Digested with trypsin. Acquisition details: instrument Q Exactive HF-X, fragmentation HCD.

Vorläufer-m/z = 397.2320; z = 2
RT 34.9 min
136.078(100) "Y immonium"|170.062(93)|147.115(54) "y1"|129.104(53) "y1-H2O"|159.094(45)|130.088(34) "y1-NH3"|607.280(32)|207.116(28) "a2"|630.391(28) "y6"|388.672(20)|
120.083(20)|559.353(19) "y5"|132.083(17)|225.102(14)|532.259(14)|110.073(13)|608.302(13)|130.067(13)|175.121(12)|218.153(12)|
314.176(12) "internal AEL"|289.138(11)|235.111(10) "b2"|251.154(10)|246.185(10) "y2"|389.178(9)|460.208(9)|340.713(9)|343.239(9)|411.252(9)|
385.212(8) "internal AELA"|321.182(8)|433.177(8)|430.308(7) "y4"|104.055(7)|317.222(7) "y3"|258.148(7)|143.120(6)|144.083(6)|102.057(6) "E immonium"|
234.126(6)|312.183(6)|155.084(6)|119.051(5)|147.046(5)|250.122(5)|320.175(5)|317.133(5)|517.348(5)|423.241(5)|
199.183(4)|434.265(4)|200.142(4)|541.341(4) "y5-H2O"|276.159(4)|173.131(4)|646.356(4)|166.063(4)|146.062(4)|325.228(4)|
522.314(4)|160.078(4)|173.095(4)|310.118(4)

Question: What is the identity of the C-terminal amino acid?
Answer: K = lysine.

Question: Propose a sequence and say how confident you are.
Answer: YAELAVK (very strong, 99%)

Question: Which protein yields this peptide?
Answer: Aminopeptidase (ampS, A0A2X0QC18, Brochothrix thermosphacta), residues 11 to 17 (not unique: other genes encoding it, 1).

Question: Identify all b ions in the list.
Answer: b2.

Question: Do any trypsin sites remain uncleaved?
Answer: No.